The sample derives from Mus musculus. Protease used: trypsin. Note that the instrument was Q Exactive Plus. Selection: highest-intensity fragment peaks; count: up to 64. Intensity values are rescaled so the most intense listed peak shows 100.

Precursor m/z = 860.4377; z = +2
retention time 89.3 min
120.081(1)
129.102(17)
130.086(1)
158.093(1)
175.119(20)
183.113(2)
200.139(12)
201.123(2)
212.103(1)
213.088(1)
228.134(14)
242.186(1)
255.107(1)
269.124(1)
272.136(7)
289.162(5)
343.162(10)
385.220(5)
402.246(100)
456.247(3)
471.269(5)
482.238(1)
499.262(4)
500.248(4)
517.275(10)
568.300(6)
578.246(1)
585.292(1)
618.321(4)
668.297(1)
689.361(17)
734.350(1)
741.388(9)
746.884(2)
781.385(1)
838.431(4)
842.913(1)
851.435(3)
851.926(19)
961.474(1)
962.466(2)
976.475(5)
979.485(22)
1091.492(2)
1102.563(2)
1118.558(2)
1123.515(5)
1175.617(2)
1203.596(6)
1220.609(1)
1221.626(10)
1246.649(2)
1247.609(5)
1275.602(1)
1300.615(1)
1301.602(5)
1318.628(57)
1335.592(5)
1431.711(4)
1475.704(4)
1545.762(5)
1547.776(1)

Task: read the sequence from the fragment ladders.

A precursor at m/z 860.4377 with charge 2+ means a neutral mass of 1718.861 Da.

y ions, from the C-terminus, starting at water plus a proton (19.018):
y1 175.119: +156.101 = R
y2 289.162: +114.043 = N
y3 402.246: +113.084 = L/I
y4 517.275: +115.029 = maybe D
y5 618.321: +101.046 = T
y6 781.385: +163.064 = Y
y8 979.485: +198.100 = possibly P + T
Beyond the last y ion, up to the whole peptide (MH+): 740.38 = unidentified residues

For the b series, read from the N-terminus and start from a proton (1.007):
b2 228.134: +227.127 = possibly A + R, or L/I + N, or Q + V
b3 343.162: +115.028 = D
b4 456.247: +113.085 = L/I
b5 585.292: +129.045 = E
b6 741.388: +156.096 = R
b? 1102.563: +361.175 = unidentified residues
b? 1203.596: +101.033 = T
b? 1318.628: +115.032 = maybe D
b? 1431.711: +113.083 = L/I
b? 1545.762: +114.051 = N
The gap from the last b ion to the whole peptide (MH+, less water) is 156.10, which corresponds to R

Partial sequence: <gap 227.127>DLER<gap 198.100>YT<gap 115.032>LNR. Leu and Ile weigh the same, so both are written L.

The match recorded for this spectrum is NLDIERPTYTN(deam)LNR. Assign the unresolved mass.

227.127: NL, 227.127 by calculation
198.100: PT, 198.100 by calculation
115.032: N(deam), 115.027 by calculation
Total: 1718.859 Da calculated, 1718.861 Da from the precursor.

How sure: 99%
What each peak is:
* 402.246 = y3
* 1318.628 = b11
* 979.485 = y8
* 175.119 = y1
* 851.926 = precursor-NH3++
* 689.361 = y11++
* 228.134 = b2
* 200.139 = a2
* 517.275 = y4
* 343.162 = b3
* 741.388 = b6
* 272.136 = y2-NH3
* 1203.596 = b10
* 568.300 = y9++
* 1545.762 = b13
* 1301.602 = b11-NH3
* 385.220 = y3-NH3
* 289.162 = y2
* 1247.609 = y10-NH3
* 499.262 = y4-H2O
* 1475.704 = y12-NH3
* 1431.711 = b12
* 618.321 = y5
* 500.248 = y4-NH3
* 456.247 = b4
* 851.435 = precursor-H2O++
* 1118.558 = y9-NH3
* 1102.563 = b9
* 962.466 = y8-NH3
* 158.093 = y1-NH3
* 1300.615 = b11-H2O
* 781.385 = y6
* 961.474 = y8-H2O
* 585.292 = b5
* 578.246 = PTYTN(deam) internal